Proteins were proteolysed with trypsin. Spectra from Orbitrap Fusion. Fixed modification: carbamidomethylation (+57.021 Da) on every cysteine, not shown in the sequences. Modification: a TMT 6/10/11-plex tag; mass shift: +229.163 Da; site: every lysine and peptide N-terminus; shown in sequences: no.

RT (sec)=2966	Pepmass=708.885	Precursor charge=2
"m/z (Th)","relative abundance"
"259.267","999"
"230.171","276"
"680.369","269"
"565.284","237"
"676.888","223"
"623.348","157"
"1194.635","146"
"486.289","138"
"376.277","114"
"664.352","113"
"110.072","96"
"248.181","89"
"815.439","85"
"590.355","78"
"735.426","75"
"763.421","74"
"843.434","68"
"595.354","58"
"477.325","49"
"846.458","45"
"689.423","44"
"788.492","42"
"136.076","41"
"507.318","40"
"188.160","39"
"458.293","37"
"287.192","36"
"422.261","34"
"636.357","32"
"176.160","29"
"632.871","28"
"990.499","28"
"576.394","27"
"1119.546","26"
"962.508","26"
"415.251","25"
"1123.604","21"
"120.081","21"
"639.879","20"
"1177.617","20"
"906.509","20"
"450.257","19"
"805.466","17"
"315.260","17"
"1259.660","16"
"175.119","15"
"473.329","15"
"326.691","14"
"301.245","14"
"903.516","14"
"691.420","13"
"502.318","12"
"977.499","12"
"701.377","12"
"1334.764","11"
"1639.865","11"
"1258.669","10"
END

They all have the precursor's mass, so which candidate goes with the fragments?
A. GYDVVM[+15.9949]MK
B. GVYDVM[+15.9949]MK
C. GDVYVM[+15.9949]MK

A, namely GYDVVM[+15.9949]MK.

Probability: 0.98
Ion assignments: 376.277 y1, 507.318 y2, 287.192 b1, 450.257 b2, 565.284 b3, 664.352 b4, 763.421 b5, 590.355 y3-CH4SO, 689.423 y4-CH4SO, 788.492 y5-CH4SO, 903.516 y6-CH4SO, 846.458 b6-CH4SO, 977.499 b7-CH4SO, 422.261 a2, 636.357 a4, 735.426 a5, 676.888 precursor-CH4SO²⁺, 136.076 imm Y, 230.171 intact tag